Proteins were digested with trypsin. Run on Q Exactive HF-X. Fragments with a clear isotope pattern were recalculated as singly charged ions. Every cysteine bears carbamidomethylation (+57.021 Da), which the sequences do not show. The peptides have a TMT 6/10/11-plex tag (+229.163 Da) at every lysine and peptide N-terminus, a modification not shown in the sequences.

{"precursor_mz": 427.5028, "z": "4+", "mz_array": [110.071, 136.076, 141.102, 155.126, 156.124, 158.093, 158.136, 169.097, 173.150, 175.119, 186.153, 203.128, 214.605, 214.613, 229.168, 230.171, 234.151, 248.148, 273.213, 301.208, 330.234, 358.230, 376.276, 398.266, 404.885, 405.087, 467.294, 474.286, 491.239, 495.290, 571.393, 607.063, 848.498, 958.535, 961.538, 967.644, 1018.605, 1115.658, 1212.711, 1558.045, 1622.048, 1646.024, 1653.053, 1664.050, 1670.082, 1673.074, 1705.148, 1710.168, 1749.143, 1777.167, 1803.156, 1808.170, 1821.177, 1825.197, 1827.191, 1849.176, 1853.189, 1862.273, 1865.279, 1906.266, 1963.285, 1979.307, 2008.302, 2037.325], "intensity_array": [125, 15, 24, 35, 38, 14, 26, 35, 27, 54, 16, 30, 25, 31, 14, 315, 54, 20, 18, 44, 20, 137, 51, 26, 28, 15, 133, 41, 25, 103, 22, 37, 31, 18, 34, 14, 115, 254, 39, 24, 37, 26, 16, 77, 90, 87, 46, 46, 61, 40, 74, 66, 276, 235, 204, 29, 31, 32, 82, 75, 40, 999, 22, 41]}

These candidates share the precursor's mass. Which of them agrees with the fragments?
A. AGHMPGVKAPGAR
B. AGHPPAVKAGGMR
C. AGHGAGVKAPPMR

Selected: B, AGHPPAVKAGGMR.

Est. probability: 99%
Labelled peaks: 175.12 = y1 | 491.24 = y5 | 848.50 = y6 | 474.29 = y7^2 | 1018.61 = y8 | 1115.66 = y9 | 1212.71 = y10 | 301.21 = b1 | 358.23 = b2 | 495.29 = b3 | 248.15 = b3^2 | 158.09 = y1-NH3 | 273.21 = a1 | 330.23 = a2 | 467.29 = a3 | 110.07 = imm. H | 230.17 = tag ion